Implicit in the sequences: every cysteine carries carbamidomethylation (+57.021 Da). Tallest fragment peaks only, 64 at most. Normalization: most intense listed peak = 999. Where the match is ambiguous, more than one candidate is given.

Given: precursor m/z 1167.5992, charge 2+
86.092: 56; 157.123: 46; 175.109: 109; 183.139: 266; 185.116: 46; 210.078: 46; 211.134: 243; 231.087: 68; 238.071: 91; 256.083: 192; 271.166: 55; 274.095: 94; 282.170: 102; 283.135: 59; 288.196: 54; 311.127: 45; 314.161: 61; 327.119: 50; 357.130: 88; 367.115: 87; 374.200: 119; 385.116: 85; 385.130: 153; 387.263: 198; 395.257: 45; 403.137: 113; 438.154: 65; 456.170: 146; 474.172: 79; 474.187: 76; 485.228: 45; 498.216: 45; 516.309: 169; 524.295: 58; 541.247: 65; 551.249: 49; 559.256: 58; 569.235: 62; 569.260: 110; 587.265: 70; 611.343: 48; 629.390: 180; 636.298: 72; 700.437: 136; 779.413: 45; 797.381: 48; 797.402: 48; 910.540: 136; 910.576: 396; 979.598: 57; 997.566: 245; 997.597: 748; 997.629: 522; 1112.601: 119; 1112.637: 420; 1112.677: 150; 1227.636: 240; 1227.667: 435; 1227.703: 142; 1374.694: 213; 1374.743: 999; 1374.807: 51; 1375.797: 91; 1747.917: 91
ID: ALN[+0.9840]GTEPIYFDDSPLALEVIR
Confidence: good, 90%
Lower-ranked matches: nothing close
Elemental formula: C106H164N24O35
Monoisotopic mass: 2333.1791 Da
Intensity explained: 42%
Cleavages seen: 10 of 20
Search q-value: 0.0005
From protein: Threonine--tRNA ligase (thrS, P56071)
Neutral mass: 2333.184 Da
Annotated peaks:
86.092: 56 unknown; 157.123: 46 unknown; 175.109: 109 unknown; 183.139: 266 unknown; 185.116: 46 unknown; 210.078: 46 unknown; 211.134: 243 unknown; 231.087: 68 unknown; 238.071: 91 unknown; 256.083: 192 unknown; 271.166: 55 unknown; 274.095: 94 unknown; 282.170: 102 unknown; 283.135: 59 unknown; 288.196: 54 unknown; 311.127: 45 unknown; 314.161: 61 unknown; 327.119: 50 unknown; 357.130: 88 unknown; 367.115: 87 unknown; 374.200: 119 unknown; 385.116: 85 unknown; 385.130: 153 unknown; 387.263: 198 unknown; 395.257: 45 unknown; 403.137: 113 unknown; 438.154: 65 unknown; 456.170: 146 unknown; 474.172: 79 unknown; 474.187: 76 unknown; 485.228: 45 unknown; 498.216: 45 unknown; 516.309: 169 y4; 524.295: 58 unknown; 541.247: 65 unknown; 551.249: 49 unknown; 559.256: 58 unknown; 569.235: 62 unknown; 569.260: 110 b6-H2O; 587.265: 70 b6; 611.343: 48 unknown; 629.390: 180 y5; 636.298: 72 internal PIYFD; 700.437: 136 y6; 779.413: 45 unknown; 797.381: 48 unknown; 797.402: 48 b8; 910.540: 136 unknown; 910.576: 396 y8; 979.598: 57 y9-H2O; 997.566: 245 unknown; 997.597: 748 y9; 997.629: 522 unknown; 1112.601: 119 unknown; 1112.637: 420 y10; 1112.677: 150 unknown; 1227.636: 240 unknown; 1227.667: 435 y11; 1227.703: 142 unknown; 1374.694: 213 unknown; 1374.743: 999 y12; 1374.807: 51 unknown; 1375.797: 91 unknown; 1747.917: 91 y15

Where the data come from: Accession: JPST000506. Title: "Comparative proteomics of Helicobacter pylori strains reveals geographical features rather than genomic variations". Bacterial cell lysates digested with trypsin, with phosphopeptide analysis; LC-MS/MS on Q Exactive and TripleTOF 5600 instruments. Experimental condition: organism: Helicobacter pylori. Proteins were proteolysed with trypsin.